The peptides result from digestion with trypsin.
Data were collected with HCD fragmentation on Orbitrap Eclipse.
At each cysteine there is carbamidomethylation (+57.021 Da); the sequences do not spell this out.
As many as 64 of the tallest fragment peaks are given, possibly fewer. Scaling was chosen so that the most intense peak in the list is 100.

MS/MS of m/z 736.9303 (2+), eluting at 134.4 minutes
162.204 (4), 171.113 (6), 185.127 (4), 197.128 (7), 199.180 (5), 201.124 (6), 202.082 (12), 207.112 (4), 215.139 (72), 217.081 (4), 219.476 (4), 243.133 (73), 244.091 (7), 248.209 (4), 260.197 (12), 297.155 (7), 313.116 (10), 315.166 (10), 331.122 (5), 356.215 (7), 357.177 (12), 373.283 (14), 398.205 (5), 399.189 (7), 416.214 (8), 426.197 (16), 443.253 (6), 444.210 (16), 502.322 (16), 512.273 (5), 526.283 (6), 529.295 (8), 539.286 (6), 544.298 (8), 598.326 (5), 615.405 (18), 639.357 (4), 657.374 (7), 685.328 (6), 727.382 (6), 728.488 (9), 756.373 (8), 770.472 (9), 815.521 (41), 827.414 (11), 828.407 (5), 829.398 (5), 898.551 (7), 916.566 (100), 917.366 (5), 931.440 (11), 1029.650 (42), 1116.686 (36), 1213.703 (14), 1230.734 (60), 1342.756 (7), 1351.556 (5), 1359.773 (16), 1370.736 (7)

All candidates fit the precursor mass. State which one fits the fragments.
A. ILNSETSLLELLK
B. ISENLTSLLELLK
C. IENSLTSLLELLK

Answer C: IENSLTSLLELLK. The matched b and y ions number 8 for A, 11 for B and 14 for C.

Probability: 99%
Assigned peaks: {"y8": 916.566, "b2": 243.133, "a2": 215.139, "y11": 1230.734, "y9": 1029.650, "y7": 815.521, "y10": 1116.686, "y5": 615.405, "y12": 1359.773, "y4": 502.322, "b4": 444.210, "b4-H2O": 426.197, "y3": 373.283, "y11-NH3": 1213.703, "b3": 357.177, "NS internal": 202.082, "y2": 260.197, "ENS-H2O internal": 313.116, "NSL internal": 315.166, "y6": 728.488, "a4": 416.214, "LLE internal": 356.215, "NSL-H2O internal": 297.155, "EN internal": 244.091, "y8-H2O": 898.551, "y12-NH3": 1342.756, "b5-H2O": 539.286, "SL internal": 201.124, "ENS internal": 331.122}